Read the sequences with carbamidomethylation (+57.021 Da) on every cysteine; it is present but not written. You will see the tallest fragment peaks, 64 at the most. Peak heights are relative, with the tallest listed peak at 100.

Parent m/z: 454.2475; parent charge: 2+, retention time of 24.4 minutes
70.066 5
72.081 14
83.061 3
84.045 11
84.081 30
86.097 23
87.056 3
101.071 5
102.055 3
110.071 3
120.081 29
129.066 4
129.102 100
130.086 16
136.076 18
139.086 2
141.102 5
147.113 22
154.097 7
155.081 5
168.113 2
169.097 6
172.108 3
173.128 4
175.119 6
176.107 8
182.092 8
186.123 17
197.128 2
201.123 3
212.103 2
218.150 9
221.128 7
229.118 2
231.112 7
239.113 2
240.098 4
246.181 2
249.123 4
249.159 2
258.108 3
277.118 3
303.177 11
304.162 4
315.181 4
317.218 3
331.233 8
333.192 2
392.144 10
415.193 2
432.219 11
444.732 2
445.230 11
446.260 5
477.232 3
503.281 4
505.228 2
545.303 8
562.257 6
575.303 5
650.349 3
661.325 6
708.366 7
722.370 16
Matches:
  GKFEDLAK (0.99)
Modified residues: none; Formula: C41H66N10O13; Calculated mass: 906.4811 Da; Precursor error: -0.7 ppm; Explained intensity: 59%; Bond coverage: 6 of 7; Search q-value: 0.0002; Source protein: High mobility group-T protein-like (LOC115594324, A0A671YGC2); Organism: Sparus aurata; Precursor neutral mass: 906.480 Da; Order taken from the database: G1-K2
Assigned peaks:
  84.045 imm(E-18)
  84.081 imm(K-17)
  86.097 imm(L/I)
  102.055 imm(E)
  120.081 imm(F)
  129.102 y1-18
  130.086 y1-17
  147.113 y1
  168.113 b2-18
  169.097 b2-17
  186.123 b2
  201.123 y2-17
  218.150 y2
  315.181 b3-18
  331.233 y3
  333.192 b3
  392.144 int FED
  446.260 y4
  505.228 int FEDL
  575.303 y5
  722.370 y6

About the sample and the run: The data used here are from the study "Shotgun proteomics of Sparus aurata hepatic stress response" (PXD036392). The specimen is from Sparus aurata. Sample details: material: liver; trial: overcrowding; time: 54 days. Peptides were generated by digestion with trypsin. Tandem mass spectra were obtained on Q Exactive.